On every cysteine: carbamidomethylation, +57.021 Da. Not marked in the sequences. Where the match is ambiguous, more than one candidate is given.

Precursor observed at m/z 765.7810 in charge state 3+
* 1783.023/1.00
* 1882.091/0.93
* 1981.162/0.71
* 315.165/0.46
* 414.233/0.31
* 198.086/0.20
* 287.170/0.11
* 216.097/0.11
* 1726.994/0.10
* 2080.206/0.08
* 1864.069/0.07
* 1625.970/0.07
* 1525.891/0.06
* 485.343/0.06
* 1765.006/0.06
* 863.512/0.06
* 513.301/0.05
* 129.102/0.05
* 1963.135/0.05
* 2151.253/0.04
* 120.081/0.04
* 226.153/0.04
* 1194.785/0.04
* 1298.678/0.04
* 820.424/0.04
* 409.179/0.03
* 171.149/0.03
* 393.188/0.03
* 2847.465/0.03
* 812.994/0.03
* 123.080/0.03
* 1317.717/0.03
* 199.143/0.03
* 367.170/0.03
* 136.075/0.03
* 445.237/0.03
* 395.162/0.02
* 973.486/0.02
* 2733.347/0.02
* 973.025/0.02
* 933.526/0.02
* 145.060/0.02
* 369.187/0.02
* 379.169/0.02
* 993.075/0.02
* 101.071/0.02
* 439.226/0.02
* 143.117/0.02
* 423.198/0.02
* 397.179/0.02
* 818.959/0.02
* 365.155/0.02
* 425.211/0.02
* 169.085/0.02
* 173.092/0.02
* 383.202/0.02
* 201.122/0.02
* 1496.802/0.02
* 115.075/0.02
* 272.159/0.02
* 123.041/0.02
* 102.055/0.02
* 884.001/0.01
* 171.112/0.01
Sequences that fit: {"[Carbamyl]-TAVVVGTVTDDVRILEVPKLK": "90%"}
Chemical formula: C102H179N27O32
Mass error: +0.1 ppm
Explained intensity: 81%
Order not shown by the fragments: T7-V8, T9-D11, V12-V17, P18-K21
What each peak is:
* 1783.023/1.00 y16
* 1882.091/0.93 y17
* 1981.162/0.71 y18
* 315.165/0.46 b3
* 414.233/0.31 b4
* 198.086/0.20 b2-H2O
* 287.170/0.11 a3
* 216.097/0.11 b2
* 1726.994/0.10 ?
* 2080.206/0.08 ?
* 1864.069/0.07 y17-H2O
* 1625.970/0.07 ?
* 1525.891/0.06 y13
* 485.343/0.06 y4
* 1765.006/0.06 y16-H2O
* 863.512/0.06 y15++
* 513.301/0.05 b5
* 129.102/0.05 y1-H2O
* 1963.135/0.05 y18-H2O
* 2151.253/0.04 y20
* 120.081/0.04 ?
* 226.153/0.04 internal-PK
* 1194.785/0.04 y10
* 1298.678/0.04 ?
* 820.424/0.04 ?
* 409.179/0.03 ?
* 171.149/0.03 internal-VV-CO
* 393.188/0.03 ?
* 2847.465/0.03 ?
* 812.994/0.03 ?
* 123.080/0.03 ?
* 1317.717/0.03 ?
* 199.143/0.03 internal-VV
* 367.170/0.03 ?
* 136.075/0.03 ?
* 445.237/0.03 ?
* 395.162/0.02 ?
* 973.486/0.02 ?
* 2733.347/0.02 ?
* 973.025/0.02 ?
* 933.526/0.02 ?
* 145.060/0.02 b1
* 369.187/0.02 ?
* 379.169/0.02 ?
* 993.075/0.02 ?
* 101.071/0.02 ?
* 439.226/0.02 ?
* 143.117/0.02 internal-AV-CO
* 423.198/0.02 ?
* 397.179/0.02 ?
* 818.959/0.02 ?
* 365.155/0.02 ?
* 425.211/0.02 ?
* 169.085/0.02 ?
* 173.092/0.02 ?
* 383.202/0.02 ?
* 201.122/0.02 internal-TV
* 1496.802/0.02 ?
* 115.075/0.02 ?
* 272.159/0.02 ?
* 123.041/0.02 ?
* 102.055/0.02 Imm-E
* 884.001/0.01 ?
* 171.112/0.01 internal-AV

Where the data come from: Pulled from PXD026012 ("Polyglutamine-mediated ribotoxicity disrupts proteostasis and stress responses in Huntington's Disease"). Species in the dataset: Homo sapiens and Mus musculus. Polysome or detergent-resistant aggregate proteins precipitated with methanol-chloroform, reduced, alkylated and trypsin digested in urea. Peptides were separated by nanoLC on a C18 EASY-Spray column and analysed by data-dependent MS/MS on a Q Exactive Plus or Orbitrap Elite. Sample conditions: method: HCD, Orbitrap MS/MS peak list (MaxQuant). Cleavage enzyme: trypsin. Charge deconvolution was applied to those fragments whose charge was readable.